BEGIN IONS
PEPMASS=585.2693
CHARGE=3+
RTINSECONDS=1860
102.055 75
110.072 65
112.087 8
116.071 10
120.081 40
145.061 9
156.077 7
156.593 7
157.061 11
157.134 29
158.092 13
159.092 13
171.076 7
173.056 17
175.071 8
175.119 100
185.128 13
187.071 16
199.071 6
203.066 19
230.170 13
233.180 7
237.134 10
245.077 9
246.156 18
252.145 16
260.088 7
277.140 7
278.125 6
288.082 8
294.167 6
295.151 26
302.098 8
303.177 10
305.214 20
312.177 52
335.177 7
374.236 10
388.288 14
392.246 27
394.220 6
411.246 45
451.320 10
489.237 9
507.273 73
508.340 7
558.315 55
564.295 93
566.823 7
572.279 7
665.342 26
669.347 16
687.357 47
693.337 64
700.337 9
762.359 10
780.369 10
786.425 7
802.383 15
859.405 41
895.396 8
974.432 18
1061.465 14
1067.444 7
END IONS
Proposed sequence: [+304.2071]-SDGESDGDEFVHR [99%]
Elemental formula: C66[13C]7H109N19[15N]2O29
Calculated monoisotopic mass: 1752.7876 Da
Bonds covered: 12 of 12
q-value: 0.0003
Protein: WW domain-binding protein 11 (WBP11, Q9Y2W2)
Protein positions: 279-291
Residues the ladder does not order: none
Explained peaks:
m/z 175.119: y1
m/z 312.177: y2
m/z 156.593: y2++
m/z 411.246: y3
m/z 558.315: y4
m/z 687.357: y5
m/z 802.383: y6
m/z 859.405: y7
m/z 974.432: y8
m/z 1061.465: y9
m/z 392.246: b1
m/z 507.273: b2
m/z 564.295: b3
m/z 693.337: b4
m/z 780.369: b5
m/z 895.396: b6
m/z 1067.444: b8
m/z 158.092: y1-NH3
m/z 294.167: y2-H2O
m/z 295.151: y2-NH3
m/z 394.220: y3-NH3
m/z 669.347: y5-H2O
m/z 335.177: y5-H2O++
m/z 762.359: b5-H2O
m/z 665.342: a4
m/z 145.061: DG-CO internal
m/z 173.056: DG internal
m/z 175.071: SD-CO internal
m/z 187.071: GE internal
m/z 203.066: SD internal
m/z 237.134: VH internal
m/z 245.077: DE internal
m/z 260.088: SDG internal
m/z 288.082: DGD internal
m/z 302.098: DGE internal
m/z 102.055: imm(E)
m/z 110.072: imm(H)
m/z 112.087: imm(R-NH3)
m/z 120.081: imm(F)
m/z 305.214: tag ion

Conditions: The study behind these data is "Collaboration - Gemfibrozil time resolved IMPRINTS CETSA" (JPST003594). The sample was prepared from Homo sapiens. Protease: trypsin. Fragmentation: HCD; instrument: Q Exactive.